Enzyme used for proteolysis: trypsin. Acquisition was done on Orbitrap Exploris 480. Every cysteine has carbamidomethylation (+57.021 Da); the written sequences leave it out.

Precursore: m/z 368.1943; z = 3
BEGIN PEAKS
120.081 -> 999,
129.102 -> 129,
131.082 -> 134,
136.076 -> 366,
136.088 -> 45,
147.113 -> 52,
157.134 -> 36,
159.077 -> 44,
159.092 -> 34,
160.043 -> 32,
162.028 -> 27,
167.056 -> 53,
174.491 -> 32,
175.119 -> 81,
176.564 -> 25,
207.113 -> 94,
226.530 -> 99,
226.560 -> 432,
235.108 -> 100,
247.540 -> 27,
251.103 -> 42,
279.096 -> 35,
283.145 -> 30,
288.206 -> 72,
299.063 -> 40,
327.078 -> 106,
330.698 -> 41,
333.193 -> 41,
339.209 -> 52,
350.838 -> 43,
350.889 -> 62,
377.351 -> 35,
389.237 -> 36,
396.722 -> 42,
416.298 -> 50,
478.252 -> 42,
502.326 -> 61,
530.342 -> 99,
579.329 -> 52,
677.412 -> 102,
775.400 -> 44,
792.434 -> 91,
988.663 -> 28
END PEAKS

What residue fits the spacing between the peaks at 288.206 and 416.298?
Subtraction gives 128.092, which matches the residue mass of lysine (K) (128.095).

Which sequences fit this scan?
FYDFNKIR
Estimated confidence: 0.99

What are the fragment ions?
y(1) +R	175.119
y(2) +I	288.206
y(3) +K	416.298
y(4) +N	530.342
y(5) +F	677.412
y(5) 2+	339.209
y(6) +D	792.434
y(6) 2+	396.722
y(7) 2+ +Y	478.252
y(5)-NH3 2+	330.698
a(2)	283.145
YD-CO internal	251.103
YD internal	279.096
imm. F	120.081
imm. Y	136.076

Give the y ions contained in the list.
y1, y2, y3, y4, y5, y6 and y7.

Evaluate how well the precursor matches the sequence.
Error in ppm: +0.3 (calculated m/z 368.1942).

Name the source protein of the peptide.
Vacuolar protein sorting-associated protein 1 (DAEQUDRAFT_709173, A0A165R282, Daedalea quercina), residues 113 to 120; number of other genes with the same peptide: 1.

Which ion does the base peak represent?
You are looking at imm. F at m/z 120.081, which corresponds to the immonium ion of phenylalanine.